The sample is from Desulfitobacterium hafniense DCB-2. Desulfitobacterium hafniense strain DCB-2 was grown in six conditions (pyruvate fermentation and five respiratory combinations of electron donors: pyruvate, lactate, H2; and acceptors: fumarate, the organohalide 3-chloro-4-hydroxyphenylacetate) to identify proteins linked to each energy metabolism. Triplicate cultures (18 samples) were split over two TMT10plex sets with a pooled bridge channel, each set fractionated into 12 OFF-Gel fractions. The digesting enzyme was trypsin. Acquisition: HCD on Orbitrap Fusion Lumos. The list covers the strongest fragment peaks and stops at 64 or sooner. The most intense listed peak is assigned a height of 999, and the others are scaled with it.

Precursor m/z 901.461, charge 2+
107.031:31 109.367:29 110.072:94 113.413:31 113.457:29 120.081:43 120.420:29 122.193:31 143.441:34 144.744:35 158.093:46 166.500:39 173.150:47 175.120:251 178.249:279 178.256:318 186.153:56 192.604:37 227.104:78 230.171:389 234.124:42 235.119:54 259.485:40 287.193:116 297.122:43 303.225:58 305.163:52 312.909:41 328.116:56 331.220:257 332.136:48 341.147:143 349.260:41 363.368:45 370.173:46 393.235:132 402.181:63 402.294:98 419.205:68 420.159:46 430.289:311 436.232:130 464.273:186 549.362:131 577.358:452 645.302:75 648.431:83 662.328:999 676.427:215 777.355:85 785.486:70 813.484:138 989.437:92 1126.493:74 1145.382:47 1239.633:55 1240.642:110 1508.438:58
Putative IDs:
  [TMT6plex]-TVFVHPDDPENFR, 99%
Chemical formula: C79[13C]4H121N20[15N]O24 | Calculated monoisotopic mass: 1800.8998 Da | Explained intensity: 67% | Bond coverage: 9 of 12 | Source protein: O-acetylhomoserine/O-acetylserine sulfhydrylase (Dhaf_1146, B8G0Z0) | Location: 130-142 | Species: Desulfitobacterium hafniense | Precursor neutral mass: 1800.907 Da
Annotated peaks:
- imm(H), 110.07
- imm(F), 120.08
- y1-17, 158.09
- y1, 175.12
- int(PE), 227.10
- intact tag, 230.17
- int(HP), 235.12
- a1, 303.23
- y2-17, 305.16
- int(PDD), 328.12
- b1, 331.22
- int(PEN), 341.15
- a2, 402.29
- y3-17, 419.21
- b2, 430.29
- y3, 436.23
- a3, 549.36
- b3, 577.36
- y5-17, 645.30
- a4, 648.43
- y5, 662.33
- b4, 676.43
- y6, 777.36
- a5, 785.49
- b5, 813.48
- y8, 989.44
- y9, 1126.49